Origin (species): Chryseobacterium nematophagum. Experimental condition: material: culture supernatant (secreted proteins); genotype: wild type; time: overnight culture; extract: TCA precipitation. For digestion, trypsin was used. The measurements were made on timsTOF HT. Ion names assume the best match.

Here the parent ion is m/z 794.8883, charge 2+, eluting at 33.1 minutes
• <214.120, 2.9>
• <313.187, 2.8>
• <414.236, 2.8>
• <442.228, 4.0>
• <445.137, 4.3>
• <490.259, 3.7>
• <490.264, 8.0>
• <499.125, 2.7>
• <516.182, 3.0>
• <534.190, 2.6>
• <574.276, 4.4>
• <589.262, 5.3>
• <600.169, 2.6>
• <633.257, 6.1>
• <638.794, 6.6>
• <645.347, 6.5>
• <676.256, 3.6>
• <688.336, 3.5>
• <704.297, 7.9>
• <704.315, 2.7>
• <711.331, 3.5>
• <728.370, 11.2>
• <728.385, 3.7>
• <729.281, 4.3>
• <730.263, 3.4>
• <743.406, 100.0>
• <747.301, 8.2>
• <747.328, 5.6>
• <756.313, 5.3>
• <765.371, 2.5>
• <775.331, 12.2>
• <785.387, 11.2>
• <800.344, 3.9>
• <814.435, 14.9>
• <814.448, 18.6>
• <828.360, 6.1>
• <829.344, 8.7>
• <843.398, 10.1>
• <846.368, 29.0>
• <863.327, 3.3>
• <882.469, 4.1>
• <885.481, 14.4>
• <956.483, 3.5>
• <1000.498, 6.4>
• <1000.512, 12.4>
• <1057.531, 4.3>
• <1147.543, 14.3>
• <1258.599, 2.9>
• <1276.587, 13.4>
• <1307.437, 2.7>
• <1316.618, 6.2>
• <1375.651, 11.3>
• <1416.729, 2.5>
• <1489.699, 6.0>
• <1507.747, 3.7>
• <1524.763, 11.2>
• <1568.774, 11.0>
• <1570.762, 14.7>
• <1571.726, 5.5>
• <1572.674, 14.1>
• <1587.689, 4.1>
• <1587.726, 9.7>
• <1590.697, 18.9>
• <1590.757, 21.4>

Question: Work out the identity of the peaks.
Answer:
743.406  y7
846.368  b8
814.448  y8
885.481  y9
1147.543  y11
1276.587  y12
1000.512  y10
775.331  b7
1375.651  y13
829.344  b8-NH3
490.264  y4
704.297  b6
638.794  y12²⁺
828.360  b8-H2O
1489.699  y14
589.262  b5
574.276  y11²⁺
442.228  b4
711.331  b7-CH4SO
688.336  y13²⁺
214.120  b2
313.187  b3
414.236  a4

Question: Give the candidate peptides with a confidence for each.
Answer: VNVEM(ox)DAAPGVDLSR, probability 0.99